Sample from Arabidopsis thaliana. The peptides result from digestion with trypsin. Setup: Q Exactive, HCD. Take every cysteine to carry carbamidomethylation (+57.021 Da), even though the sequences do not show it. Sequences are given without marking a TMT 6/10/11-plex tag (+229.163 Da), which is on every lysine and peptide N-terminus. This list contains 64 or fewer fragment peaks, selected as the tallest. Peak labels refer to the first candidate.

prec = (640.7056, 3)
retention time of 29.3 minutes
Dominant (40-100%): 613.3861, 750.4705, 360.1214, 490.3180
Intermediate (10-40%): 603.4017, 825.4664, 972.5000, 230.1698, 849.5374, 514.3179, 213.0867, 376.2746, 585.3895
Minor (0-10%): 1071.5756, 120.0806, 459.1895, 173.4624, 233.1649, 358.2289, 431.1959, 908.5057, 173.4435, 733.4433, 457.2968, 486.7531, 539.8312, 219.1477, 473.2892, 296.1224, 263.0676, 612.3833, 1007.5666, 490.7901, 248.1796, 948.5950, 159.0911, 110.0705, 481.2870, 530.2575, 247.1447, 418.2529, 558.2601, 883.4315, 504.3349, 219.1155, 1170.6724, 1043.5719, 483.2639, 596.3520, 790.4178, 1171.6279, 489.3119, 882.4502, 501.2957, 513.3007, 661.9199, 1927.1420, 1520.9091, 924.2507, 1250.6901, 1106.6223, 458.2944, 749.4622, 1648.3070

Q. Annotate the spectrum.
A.
b4+: 613.3861
y4+: 750.4705
int PDM(+15.99): 360.1214
y2+: 490.3180
y3+: 603.4017
b6+: 825.4664
b7+: 972.5000
tag ion: 230.1698
y5+: 849.5374
b3+: 514.3179
int PD: 213.0867
y1+: 376.2746
y3-H2O+: 585.3895
b8+: 1071.5756
imm(F): 120.0806
int VPDM(+15.99): 459.1895
b1+: 358.2289
b7-CH4SO+: 908.5057
y4-NH3+: 733.4433
b2+: 457.2968
int VF-CO: 219.1477
y2-NH3+: 473.2892
int DM(+15.99): 263.0676
b8-CH4SO+: 1007.5666
int VF: 247.1447
int PDM(+15.99)VV: 558.2601
a8+: 1043.5719

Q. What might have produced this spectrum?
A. QVGVPDM(+15.99)VVFLNK (high, 99%)

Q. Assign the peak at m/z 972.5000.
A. m/z 972.5000 is labelled b7+, which refers to the first 7 residues (QVGVPDM), charge 1+.

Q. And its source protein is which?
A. Elongation factor Tu, chloroplastic (TUFA, P17745), residues 192 to 204 (other genes whose proteins hold it: 2).

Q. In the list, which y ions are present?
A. y1, y2, y3, y4 and y5.

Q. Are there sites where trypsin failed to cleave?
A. There are none.